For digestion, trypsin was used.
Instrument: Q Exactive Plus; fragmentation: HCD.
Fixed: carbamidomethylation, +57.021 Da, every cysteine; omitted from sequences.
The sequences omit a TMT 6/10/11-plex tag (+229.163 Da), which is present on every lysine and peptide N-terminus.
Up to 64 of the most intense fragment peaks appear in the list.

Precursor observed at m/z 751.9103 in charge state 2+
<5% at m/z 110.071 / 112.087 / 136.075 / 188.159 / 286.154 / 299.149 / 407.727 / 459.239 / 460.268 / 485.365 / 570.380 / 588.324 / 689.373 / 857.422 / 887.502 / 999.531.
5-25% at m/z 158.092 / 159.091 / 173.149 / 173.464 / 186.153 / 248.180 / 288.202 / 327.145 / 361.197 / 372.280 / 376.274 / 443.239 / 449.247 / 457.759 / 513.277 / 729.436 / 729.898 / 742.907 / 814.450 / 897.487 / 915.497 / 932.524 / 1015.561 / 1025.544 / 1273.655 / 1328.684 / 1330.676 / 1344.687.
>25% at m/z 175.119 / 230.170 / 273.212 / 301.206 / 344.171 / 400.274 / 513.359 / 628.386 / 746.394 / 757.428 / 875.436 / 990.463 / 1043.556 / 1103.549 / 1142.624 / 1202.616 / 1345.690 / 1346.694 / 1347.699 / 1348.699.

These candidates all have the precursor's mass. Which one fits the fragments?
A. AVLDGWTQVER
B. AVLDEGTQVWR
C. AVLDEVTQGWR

Answer: B
Matches (b and y ions) = 10 for A, 19 for B and 14 for C.

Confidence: 99%
Explained peaks: y1 (175.119) | y2 (361.197) | y3 (460.268) | y4 (588.324) | y5 (689.373) | y6 (746.394) | y7 (875.436) | y8 (990.463) | y9 (1103.549) | y10 (1202.616) | b1 (301.206) | b2 (400.274) | b3 (513.359) | b4 (628.386) | b5 (757.428) | b6 (814.450) | b7 (915.497) | b8 (1043.556) | b9 (1142.624) | y1-NH3 (158.092) | y2-NH3 (344.171) | y3-NH3 (443.239) | y7-H2O (857.422) | b7-H2O (897.487) | b8-H2O (1025.544) | a1 (273.212) | a2 (372.280) | a3 (485.365) | a5 (729.436) | a7 (887.502) | a8 (1015.561) | prec-H2O 2+ (742.907) | int. VW (286.154) | imm. R-NH3 (112.087) | imm. W (159.091) | intact tag (230.170)